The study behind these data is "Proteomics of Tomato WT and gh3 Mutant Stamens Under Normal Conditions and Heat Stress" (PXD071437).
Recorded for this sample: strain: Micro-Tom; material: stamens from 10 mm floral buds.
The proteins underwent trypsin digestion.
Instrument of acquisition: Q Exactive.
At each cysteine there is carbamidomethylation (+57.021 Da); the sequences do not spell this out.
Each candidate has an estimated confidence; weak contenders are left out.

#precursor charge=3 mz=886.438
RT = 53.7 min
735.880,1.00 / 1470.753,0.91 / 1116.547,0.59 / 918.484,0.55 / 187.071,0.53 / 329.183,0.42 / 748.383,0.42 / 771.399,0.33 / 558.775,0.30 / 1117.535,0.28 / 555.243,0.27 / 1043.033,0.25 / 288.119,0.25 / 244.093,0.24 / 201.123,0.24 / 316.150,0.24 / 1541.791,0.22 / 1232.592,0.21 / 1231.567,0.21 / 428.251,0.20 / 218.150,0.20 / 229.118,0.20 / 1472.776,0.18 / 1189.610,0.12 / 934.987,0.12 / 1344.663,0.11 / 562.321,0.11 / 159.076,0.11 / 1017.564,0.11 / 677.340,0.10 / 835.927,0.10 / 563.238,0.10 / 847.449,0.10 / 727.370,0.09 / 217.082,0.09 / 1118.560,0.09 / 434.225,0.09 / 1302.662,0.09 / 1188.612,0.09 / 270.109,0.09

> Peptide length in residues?
It has 27 residues.

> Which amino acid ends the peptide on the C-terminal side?
Lysine, i.e. K.

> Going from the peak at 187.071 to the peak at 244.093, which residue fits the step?
The interval measures 57.022 and matches glycine (G), residue mass 57.021.

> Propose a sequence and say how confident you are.
1. GEGETVSEVVEAPANGNVAVADKSEAK [0.99]

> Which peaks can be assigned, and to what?
735.880 (y15(2+)); 1470.753 (y15); 918.484 (y9); 187.071 (b2); 329.183 (y3-H2O); 748.383 (y7); 771.399 (y16(2+)); 555.243 (b6-H2O); 1043.033 (y21(2+)); 288.119 (int GET); 244.093 (b3); 201.123 (y2-NH3); 316.150 (int VSE); 1541.791 (y16); 218.150 (y2); 229.118 (int EV); 1189.610 (y12 13C); 934.987 (y19(2+)); 562.321 (y5); 159.076 (a2); 1017.564 (y10); 677.340 (y6); 835.927 (y17(2+)); 847.449 (y8); 727.370 (y15-NH3(2+)); 217.082 (int SE); 434.225 (y4); 1302.662 (y13); 1188.612 (y12); 270.109 (int GET-H2O)